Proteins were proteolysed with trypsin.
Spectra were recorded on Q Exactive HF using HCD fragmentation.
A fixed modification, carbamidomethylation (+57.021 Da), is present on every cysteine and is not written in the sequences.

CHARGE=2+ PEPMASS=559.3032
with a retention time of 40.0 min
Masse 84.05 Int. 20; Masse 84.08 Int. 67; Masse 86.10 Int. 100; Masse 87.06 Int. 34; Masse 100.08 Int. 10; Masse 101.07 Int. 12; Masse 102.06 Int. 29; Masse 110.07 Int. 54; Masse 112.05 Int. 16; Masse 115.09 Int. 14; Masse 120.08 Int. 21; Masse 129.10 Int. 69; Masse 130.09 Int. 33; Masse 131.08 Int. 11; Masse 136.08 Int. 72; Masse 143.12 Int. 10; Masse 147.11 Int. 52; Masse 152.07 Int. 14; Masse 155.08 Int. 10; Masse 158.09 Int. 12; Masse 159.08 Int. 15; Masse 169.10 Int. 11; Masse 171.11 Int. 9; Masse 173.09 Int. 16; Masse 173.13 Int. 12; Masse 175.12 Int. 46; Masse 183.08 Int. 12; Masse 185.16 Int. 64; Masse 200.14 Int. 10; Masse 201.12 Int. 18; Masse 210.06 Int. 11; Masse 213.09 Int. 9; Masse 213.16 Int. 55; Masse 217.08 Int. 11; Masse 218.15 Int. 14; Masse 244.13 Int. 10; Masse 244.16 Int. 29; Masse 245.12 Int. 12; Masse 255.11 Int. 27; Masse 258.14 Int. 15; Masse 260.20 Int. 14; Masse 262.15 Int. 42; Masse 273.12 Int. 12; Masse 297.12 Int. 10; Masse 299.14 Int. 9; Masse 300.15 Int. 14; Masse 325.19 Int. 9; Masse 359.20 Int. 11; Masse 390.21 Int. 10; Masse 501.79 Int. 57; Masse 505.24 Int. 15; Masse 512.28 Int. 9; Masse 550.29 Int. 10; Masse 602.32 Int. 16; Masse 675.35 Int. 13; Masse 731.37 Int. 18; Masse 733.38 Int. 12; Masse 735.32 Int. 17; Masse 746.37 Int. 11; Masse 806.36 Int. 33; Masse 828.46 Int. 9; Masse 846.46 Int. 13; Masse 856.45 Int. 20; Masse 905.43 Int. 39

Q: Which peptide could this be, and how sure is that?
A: DRITQLESR (confidence 98%)

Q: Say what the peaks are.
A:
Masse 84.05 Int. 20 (immonium E-H2O); Masse 84.08 Int. 67 (?); Masse 86.10 Int. 100 (immonium L/I); Masse 87.06 Int. 34 (?); Masse 100.08 Int. 10 (?); Masse 101.07 Int. 12 (immonium Q); Masse 102.06 Int. 29 (immonium E); Masse 110.07 Int. 54 (?); Masse 112.05 Int. 16 (?); Masse 115.09 Int. 14 (?); Masse 120.08 Int. 21 (?); Masse 129.10 Int. 69 (?); Masse 130.09 Int. 33 (?); Masse 131.08 Int. 11 (?); Masse 136.08 Int. 72 (?); Masse 143.12 Int. 10 (?); Masse 147.11 Int. 52 (?); Masse 152.07 Int. 14 (?); Masse 155.08 Int. 10 (?); Masse 158.09 Int. 12 (y1-NH3); Masse 159.08 Int. 15 (?); Masse 169.10 Int. 11 (?); Masse 171.11 Int. 9 (?); Masse 173.09 Int. 16 (?); Masse 173.13 Int. 12 (?); Masse 175.12 Int. 46 (y1); Masse 183.08 Int. 12 (?); Masse 185.16 Int. 64 (?); Masse 200.14 Int. 10 (?); Masse 201.12 Int. 18 (?); Masse 210.06 Int. 11 (?); Masse 213.09 Int. 9 (?); Masse 213.16 Int. 55 (?); Masse 217.08 Int. 11 (?); Masse 218.15 Int. 14 (?); Masse 244.13 Int. 10 (y4-NH3^2+); Masse 244.16 Int. 29 (?); Masse 245.12 Int. 12 (y2-NH3); Masse 255.11 Int. 27 (b2-NH3); Masse 258.14 Int. 15 (?); Masse 260.20 Int. 14 (?); Masse 262.15 Int. 42 (y2); Masse 273.12 Int. 12 (?); Masse 297.12 Int. 10 (?); Masse 299.14 Int. 9 (?); Masse 300.15 Int. 14 (?); Masse 325.19 Int. 9 (?); Masse 359.20 Int. 11 (?); Masse 390.21 Int. 10 (?); Masse 501.79 Int. 57 (y8^2+); Masse 505.24 Int. 15 (?); Masse 512.28 Int. 9 (?); Masse 550.29 Int. 10 (p-H2O^2+); Masse 602.32 Int. 16 (?); Masse 675.35 Int. 13 (?); Masse 731.37 Int. 18 (?); Masse 733.38 Int. 12 (y6); Masse 735.32 Int. 17 (?); Masse 746.37 Int. 11 (?); Masse 806.36 Int. 33 (?); Masse 828.46 Int. 9 (y7-H2O); Masse 846.46 Int. 13 (y7); Masse 856.45 Int. 20 (b7); Masse 905.43 Int. 39 (?)

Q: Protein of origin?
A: Dynein regulatory complex subunit 4 (CELE_Y18D10A.11, Q9XW20, Caenorhabditis elegans), residues 54 to 62.

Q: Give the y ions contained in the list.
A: y1, y2, y6, y7 and y8.

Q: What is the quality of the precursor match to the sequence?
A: Calculation gives m/z 559.3016, hence an error of +2.8 ppm.

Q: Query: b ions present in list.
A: b7.